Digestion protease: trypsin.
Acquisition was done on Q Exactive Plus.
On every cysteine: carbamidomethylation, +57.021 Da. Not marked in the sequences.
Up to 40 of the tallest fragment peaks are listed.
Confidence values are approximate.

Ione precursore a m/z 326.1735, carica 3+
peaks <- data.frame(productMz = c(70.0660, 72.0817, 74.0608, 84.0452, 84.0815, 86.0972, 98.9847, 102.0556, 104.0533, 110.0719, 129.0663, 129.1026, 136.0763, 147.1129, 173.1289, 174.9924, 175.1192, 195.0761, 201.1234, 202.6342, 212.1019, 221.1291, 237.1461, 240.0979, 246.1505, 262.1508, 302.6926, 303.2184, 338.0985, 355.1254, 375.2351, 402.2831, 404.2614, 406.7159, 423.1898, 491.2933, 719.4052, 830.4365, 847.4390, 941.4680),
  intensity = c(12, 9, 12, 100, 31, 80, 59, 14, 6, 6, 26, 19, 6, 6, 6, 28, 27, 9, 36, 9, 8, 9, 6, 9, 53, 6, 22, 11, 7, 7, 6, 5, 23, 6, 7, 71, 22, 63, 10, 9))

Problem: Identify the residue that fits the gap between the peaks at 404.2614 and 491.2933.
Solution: A difference of 87.0319 is observed; it matches serine (S), residue mass 87.0320.

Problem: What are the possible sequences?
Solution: EQDISTKR [near certain, 99%]

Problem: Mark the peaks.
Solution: 175.1192 -> y1; 404.2614 -> y3; 202.6342 -> y3(2+); 491.2933 -> y4; 246.1505 -> y4(2+); 302.6926 -> y5(2+); 719.4052 -> y6; 237.1461 -> y4-H2O(2+); 830.4365 -> y7-NH3; 240.0979 -> b2-H2O; 355.1254 -> b3-H2O; 102.0556 -> a1; 173.1289 -> int(IS-CO); 201.1234 -> int(IS); 74.0608 -> immonium T; 84.0452 -> immonium E-H2O; 84.0815 -> immonium K-NH3; 86.0972 -> immonium L/I

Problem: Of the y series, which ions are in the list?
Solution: y1, y3, y4, y5 and y6.

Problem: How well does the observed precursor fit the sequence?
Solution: By calculation the m/z is 326.1735, which means an error of +0.2 ppm.

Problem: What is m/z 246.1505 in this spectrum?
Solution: For m/z 246.1505, the assignment is y4(2+): the last 4 residues (STKR), charge 2+.